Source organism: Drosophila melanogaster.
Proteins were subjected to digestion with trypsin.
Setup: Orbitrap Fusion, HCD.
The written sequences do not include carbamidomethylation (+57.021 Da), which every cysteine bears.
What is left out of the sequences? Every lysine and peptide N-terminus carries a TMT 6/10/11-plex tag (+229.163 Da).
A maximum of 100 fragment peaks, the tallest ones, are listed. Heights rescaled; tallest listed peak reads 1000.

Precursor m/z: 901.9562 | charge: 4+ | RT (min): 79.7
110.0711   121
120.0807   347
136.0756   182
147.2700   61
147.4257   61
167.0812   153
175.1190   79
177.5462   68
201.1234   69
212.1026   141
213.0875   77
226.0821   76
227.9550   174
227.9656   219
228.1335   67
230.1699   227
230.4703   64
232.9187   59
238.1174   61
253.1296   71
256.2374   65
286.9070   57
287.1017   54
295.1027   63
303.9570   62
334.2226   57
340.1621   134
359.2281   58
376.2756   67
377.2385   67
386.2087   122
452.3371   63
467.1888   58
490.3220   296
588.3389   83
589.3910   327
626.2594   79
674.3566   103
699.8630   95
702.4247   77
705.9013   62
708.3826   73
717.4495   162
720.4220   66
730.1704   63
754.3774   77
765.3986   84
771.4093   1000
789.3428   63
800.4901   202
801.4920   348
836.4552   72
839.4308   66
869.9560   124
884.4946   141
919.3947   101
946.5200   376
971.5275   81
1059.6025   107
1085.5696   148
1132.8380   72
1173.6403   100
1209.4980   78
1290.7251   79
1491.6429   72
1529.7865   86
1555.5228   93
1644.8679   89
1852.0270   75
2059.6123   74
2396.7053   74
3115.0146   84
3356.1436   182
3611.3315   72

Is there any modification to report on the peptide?
No, there is none to report.

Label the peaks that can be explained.
120.0807 = imm(F), 136.0756 = imm(Y), 175.1190 = y1, 201.1234 = internal SL, 212.1026 = internal NP, 228.1335 = internal VQ, 230.1699 = intact tag, 340.1621 = internal PNQ, 377.2385 = b1, 386.2087 = y7^2, 490.3220 = b2, 589.3910 = b3, 674.3566 = y6, 717.4495 = b4, 754.3774 = y7-NH3, 771.4093 = y7, 884.4946 = y8, 946.5200 = b6, 971.5275 = y9, 1059.6025 = b7, 1085.5696 = y10, 1173.6403 = b8, 1529.7865 = b11

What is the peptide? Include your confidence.
FLVQNDLNNQNINNPNQFYNSLPGTVNQR
Reliability: 0.99

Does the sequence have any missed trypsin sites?
No.